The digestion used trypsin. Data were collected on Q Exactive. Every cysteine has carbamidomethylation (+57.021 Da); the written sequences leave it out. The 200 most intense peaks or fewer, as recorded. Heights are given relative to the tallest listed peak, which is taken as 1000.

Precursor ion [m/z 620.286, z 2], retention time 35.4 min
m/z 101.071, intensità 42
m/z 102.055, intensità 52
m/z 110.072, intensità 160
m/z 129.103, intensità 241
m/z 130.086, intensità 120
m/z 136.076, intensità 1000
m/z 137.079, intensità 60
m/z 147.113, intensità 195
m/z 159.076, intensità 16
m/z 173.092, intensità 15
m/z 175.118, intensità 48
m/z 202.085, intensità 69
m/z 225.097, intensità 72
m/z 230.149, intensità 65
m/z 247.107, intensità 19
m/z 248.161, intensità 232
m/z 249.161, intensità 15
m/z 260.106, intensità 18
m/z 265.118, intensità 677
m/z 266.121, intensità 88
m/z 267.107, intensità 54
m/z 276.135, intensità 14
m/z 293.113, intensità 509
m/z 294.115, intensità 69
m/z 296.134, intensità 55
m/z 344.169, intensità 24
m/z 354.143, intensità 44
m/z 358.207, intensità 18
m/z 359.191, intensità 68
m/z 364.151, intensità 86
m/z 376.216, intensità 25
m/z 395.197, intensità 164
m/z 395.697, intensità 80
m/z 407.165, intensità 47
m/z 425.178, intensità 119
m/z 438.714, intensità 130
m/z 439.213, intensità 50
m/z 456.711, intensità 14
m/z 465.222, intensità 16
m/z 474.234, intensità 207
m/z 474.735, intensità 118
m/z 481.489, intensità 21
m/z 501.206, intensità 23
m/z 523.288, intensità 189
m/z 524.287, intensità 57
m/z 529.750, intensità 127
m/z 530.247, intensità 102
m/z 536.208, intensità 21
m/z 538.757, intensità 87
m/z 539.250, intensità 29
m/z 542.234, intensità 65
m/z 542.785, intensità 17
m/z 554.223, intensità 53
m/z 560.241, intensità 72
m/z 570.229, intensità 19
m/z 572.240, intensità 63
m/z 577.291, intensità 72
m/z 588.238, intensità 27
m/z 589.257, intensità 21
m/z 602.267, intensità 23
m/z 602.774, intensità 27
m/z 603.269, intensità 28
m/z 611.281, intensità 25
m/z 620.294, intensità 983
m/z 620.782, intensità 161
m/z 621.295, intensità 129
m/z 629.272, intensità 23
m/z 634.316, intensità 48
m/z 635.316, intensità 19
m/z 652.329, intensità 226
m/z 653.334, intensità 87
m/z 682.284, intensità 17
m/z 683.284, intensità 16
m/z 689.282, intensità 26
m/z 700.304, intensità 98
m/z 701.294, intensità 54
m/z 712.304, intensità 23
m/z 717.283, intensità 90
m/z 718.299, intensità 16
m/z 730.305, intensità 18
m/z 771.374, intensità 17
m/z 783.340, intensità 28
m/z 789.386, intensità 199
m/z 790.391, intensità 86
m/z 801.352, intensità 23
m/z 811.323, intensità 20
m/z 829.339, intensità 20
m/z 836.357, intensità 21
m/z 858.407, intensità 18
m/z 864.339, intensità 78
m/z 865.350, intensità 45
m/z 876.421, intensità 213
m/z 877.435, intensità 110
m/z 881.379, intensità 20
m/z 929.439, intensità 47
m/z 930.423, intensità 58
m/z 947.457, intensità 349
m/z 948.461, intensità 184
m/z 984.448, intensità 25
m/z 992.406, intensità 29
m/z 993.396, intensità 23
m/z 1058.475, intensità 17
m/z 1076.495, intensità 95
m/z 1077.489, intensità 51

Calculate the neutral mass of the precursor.
It is 1238.557 Da, since (m/z − 1.00728) × 2 gives that value.

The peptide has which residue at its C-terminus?
Lysine (K)

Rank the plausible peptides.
{"YEASHEFQTK": "99%"}

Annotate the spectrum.
Q immonium at 101.071, E immonium at 102.055, H immonium at 110.072, y1-H2O at 129.103, y1-NH3 at 130.086, Y immonium at 136.076, Y immonium isotope at 137.079, y1 at 147.113, AS internal at 159.076, SH internal at 225.097, y2-H2O at 230.149, y2 at 248.161, y2 isotope at 249.161, a2 at 265.118, a2 isotope at 266.121, HE internal at 267.107, FQ internal at 276.135, b2 at 293.113, b2 isotope at 294.115, ASH internal at 296.134, SHE internal at 354.143, y3-H2O at 358.207, y3-NH3 at 359.191, b3 at 364.151, y3 at 376.216, y6++ at 395.197, y6++ isotope at 395.697, EASH internal at 425.178, y7++ at 438.714, y7++ isotope at 439.213, y8-H2O++ at 465.222, y8++ at 474.234, y8++ isotope at 474.735, SHEF internal at 501.206, y4 at 523.288, y4 isotope at 524.287, y9-H2O++ at 529.750, y9-H2O++ isotope at 530.247, y9++ at 538.757, HEFQ internal at 542.234, a5 at 560.241, b5-H2O at 570.229, b5 at 588.238, precursor-H2O++ at 611.281, y5-H2O at 634.316, y5-H2O isotope at 635.316, y5 at 652.329, y5 isotope at 653.334, b6 at 717.283, y6-H2O at 771.374, y6 at 789.386, y6 isotope at 790.391, a7 at 836.357, y7-H2O at 858.407, b7 at 864.339, b7 isotope at 865.350, y7 at 876.421, y8-H2O at 929.439, y8-NH3 at 930.423, y8 at 947.457, y8 isotope at 948.461, b8 at 992.406, y9-H2O at 1058.475, y9 at 1076.495